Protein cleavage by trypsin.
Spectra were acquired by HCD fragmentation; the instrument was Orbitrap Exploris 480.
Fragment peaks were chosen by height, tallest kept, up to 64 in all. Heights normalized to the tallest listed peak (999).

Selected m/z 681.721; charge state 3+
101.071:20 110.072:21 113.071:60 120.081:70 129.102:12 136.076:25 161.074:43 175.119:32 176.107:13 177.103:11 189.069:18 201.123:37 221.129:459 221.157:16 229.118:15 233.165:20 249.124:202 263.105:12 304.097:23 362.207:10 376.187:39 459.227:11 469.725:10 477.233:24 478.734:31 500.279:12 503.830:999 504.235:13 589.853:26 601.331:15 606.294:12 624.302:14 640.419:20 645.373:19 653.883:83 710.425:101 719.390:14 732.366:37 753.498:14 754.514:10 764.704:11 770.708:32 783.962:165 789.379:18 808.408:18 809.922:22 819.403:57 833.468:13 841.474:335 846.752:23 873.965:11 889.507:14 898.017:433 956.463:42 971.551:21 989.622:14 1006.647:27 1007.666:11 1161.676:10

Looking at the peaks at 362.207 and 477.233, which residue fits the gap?
The residue matching the gap of 115.026 is aspartate (D), residue mass 115.027.

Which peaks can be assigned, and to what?
y1 +R (175.119), y6 (640.419), y7 +L (753.498), y9 +PR (1006.647), y9++ (503.830), y11++ +GD (589.853), y12++ +Q (653.883), y13++ +L (710.425), y14++ +F (783.962), y15++ +D (841.474), y16++ +I (898.017), y17++ +F (971.551), b2 +TF (249.124), b3 +I (362.207), b4 +D (477.233), b5 +F (624.302), y9-NH3 (989.622), y11-NH3 (1161.676), y12-NH3++ (645.373), y16-NH3++ (889.507), b4-H2O (459.227), b5-H2O (606.294), a2 (221.129), internal ID-CO (201.123), internal ID (229.118), internal DF (263.105), internal FID (376.187), Q immonium (101.071), F immonium (120.081)

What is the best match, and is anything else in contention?
TFIDFLQGDPRLPILAAR (near certain, 99%)
Probable co-eluting peptide: GMDIDDDAFKHVEAIIHSMTPVER, 4+, precursor 682.33. Ions: b2 (189.069), b3 (304.097), y4 (500.279), y5 (601.331), y7 (819.403), y8 (956.463)